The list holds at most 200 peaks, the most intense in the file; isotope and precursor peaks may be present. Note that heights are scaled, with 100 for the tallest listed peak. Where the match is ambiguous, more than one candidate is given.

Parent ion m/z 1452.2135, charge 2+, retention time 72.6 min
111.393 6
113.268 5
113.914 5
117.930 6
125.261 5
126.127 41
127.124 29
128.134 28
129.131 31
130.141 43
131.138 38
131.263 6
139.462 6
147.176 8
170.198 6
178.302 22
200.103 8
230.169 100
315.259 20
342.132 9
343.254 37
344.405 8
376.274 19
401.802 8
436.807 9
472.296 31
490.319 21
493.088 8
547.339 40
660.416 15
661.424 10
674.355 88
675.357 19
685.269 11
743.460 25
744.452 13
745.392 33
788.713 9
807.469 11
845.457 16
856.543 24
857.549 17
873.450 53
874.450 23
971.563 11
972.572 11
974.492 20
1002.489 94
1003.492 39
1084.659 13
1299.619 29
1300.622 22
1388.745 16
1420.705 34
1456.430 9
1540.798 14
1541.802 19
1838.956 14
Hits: {"(tmt)-IESDAQEPAEPEDDLDIM(ox)LGNK(tmt)": "very high"}
Molecular formula: C117[13C]8H201N27[15N]2O47S
Calculated mass: 2902.4159 Da
Precursor mass error: -1.2 ppm
Intensity explained: 79%
Protein: Eukaryotic translation initiation factor 2 subunit 2 (Eif2s2, Q99L45)
Residues: 103-124
Protein's organism: Mus musculus
Order not fixed by the main ion series: S3-D4, P8-E10, P11-L19
Fragment assignments: whole tag at 230.169; b7 at 1002.489; b4 at 674.355; b6 at 873.450; reporter at 130.141; reporter at 126.127; y3 at 547.339; b7+i at 1003.492; reporter at 131.138; b1 at 343.254; b5 at 745.392; b2 at 472.296; reporter at 129.131; reporter at 127.124; b10 at 1299.619; reporter at 128.134; y5-CH4SO at 743.460; y6-CH4SO at 856.543; b6+i at 874.450; b10+i at 1300.622; y2 at 490.319; a7 at 974.492; a1 at 315.259; y1 at 376.274; y12-CH4SO+i at 1541.802; b4+i at 675.357; y6-CH4SO+i at 857.549; a6 at 845.457; y12-CH4SO at 1540.798; y8-CH4SO at 1084.659; internal PEDDLD at 685.269; internal AQ at 200.103

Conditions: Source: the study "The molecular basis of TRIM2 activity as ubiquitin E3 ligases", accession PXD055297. Organisms in this study: Homo sapiens and Mus musculus. The sample: method: TMT isobaric labelling, high pH reversed-phase fractionation, nanoLC-MS/MS DDA; fraction: fraction 7. Digest: trypsin. The data were collected using HCD fragmentation.